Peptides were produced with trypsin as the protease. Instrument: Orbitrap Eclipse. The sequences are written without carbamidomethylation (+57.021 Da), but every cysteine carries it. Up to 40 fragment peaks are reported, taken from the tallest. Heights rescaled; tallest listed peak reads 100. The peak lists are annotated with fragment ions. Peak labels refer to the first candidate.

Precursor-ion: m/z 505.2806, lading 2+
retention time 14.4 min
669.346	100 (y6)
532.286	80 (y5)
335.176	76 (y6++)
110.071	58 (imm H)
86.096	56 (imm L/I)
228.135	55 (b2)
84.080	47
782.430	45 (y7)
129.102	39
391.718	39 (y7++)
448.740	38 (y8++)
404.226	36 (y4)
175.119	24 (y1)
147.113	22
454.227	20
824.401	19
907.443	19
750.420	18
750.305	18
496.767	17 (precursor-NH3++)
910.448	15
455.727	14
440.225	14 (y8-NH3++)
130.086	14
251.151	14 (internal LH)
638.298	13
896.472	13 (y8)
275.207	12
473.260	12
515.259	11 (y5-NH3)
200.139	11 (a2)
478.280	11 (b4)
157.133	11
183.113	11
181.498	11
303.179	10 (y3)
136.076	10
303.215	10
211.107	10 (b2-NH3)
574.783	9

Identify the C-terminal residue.
Arginine, R.

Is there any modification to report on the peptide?
No modifications to list.

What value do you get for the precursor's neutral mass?
1008.547 Da; that is (m/z − 1.00728) times 2.

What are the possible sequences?
LNLHQTGAR
P(correct): 0.99
Other candidates: none found